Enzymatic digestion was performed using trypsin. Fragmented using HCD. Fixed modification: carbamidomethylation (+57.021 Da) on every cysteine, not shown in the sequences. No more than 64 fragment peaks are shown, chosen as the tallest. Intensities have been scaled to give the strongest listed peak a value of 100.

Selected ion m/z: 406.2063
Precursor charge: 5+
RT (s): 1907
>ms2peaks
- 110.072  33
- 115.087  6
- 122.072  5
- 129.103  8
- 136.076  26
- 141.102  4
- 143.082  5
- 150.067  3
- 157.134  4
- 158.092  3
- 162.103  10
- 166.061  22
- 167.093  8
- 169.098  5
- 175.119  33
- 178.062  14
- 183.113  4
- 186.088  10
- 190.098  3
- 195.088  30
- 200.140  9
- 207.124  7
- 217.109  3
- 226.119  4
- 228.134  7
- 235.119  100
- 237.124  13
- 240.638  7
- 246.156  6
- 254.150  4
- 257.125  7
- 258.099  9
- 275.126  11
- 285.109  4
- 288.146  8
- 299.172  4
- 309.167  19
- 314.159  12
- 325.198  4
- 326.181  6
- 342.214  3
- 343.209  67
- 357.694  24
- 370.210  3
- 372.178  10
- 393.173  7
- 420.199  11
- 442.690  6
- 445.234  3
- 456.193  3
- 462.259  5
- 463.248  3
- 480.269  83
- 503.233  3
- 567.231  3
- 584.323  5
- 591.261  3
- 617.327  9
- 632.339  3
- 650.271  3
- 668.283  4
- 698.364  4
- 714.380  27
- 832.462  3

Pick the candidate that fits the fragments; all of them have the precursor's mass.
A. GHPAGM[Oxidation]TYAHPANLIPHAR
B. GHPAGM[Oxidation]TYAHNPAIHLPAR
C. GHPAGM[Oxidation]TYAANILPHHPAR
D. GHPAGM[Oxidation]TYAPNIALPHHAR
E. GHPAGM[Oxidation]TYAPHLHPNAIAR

C, that is, GHPAGM[Oxidation]TYAANILPHHPAR. Matched b and y fragment ions: 8 for A, 7 for B, 13 for C, 8 for D and 6 for E.

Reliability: 0.99
Marked peaks: H immonium = 110.072 | int. AA-CO = 115.087 | Y immonium = 136.076 | int. PA-CO = 141.102 | int. AA = 143.082 | y1-NH3+ = 158.092 | a2+ = 167.093 | int. PA = 169.098 | y1+ = 175.119 | int. AN = 186.088 | b2+ = 195.088 | int. NI-CO = 200.140 | int. HP-CO = 207.124 | int. PAG = 226.119 | int. NI = 228.134 | int. HP = 235.119 | y4++ = 240.638 | y2+ = 246.156 | int. AAN = 257.125 | int. HH = 275.126 | int. ANI = 299.172 | y5++ = 309.167 | y3-H2O+ = 325.198 | y3-NH3+ = 326.181 | y3+ = 343.209 | y6++ = 357.694 | int. AANI = 370.210 | int. PHH = 372.178 | b5+ = 420.199 | b9-H2O++ = 442.690 | y4-H2O+ = 462.259 | y4+ = 480.269 | b6-CH4SO+ = 503.233 | b6+ = 567.231 | y5+ = 617.327 | b7-H2O+ = 650.271 | b7+ = 668.283 | y6+ = 714.380